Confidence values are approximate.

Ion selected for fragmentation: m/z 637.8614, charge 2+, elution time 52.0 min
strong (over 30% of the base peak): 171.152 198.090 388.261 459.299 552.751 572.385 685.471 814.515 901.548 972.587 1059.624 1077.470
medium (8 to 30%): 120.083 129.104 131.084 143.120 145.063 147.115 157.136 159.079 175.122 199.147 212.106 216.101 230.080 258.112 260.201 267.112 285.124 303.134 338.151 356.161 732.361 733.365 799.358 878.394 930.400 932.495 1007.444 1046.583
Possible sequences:
1. GSASASEILAGALK (0.99)
PTMs: none
Calculated mass: 1273.6878 Da
Mass error: +16.0 ppm
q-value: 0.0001
Neutral mass: 1273.708 Da
Peak annotations: 129.104 y1-18, 131.084 int(SA-28), 145.063 b2, 147.115 y1, 159.079 int(SA), 198.090 b3-18, 216.101 b3, 260.201 y2, 285.124 b4-18, 303.134 b4, 356.161 b5-18, 388.261 y4, 459.299 y5, 572.385 y6, 685.471 y7, 814.515 y8, 901.548 y9, 972.587 y10, 1059.624 y11

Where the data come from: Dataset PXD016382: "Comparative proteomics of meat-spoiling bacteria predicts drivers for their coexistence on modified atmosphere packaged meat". The sample: material: bacterial cells; medium: meat simulation medium; time: exponential growth phase. The protease used was trypsin. Which instrument and fragmentation? Q Exactive HF-X and HCD.